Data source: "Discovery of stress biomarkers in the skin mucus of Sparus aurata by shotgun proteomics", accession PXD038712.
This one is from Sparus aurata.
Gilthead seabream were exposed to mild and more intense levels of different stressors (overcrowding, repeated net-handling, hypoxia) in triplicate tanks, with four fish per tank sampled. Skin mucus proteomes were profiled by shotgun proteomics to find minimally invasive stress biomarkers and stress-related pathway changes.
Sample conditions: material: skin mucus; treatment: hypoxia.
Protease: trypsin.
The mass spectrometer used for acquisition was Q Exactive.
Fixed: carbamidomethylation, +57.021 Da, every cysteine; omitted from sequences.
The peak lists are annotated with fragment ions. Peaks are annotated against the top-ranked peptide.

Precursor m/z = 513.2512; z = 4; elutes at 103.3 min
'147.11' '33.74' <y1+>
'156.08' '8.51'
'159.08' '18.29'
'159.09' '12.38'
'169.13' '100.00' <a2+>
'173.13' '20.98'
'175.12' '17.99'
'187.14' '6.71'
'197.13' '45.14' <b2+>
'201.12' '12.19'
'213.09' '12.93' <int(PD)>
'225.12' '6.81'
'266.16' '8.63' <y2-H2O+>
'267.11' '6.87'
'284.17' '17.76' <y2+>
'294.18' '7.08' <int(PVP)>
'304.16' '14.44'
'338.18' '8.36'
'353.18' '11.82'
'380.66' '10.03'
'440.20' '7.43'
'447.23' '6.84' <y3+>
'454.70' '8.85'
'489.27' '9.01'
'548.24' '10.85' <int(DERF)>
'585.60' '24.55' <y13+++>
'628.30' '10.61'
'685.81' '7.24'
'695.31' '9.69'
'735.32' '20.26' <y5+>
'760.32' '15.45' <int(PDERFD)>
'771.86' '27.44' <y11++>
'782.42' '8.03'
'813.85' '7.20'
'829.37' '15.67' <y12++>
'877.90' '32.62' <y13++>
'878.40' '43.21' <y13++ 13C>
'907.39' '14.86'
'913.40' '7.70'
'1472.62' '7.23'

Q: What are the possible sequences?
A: VPVPDERFDFLCQYHK - firm

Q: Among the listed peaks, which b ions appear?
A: b2.

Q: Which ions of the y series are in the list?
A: y1, y2, y3, y5, y11, y12 and y13.

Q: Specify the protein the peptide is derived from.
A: Obg-like ATPase 1 (LOC115597645, A0A671YQK5), residues 63 to 78.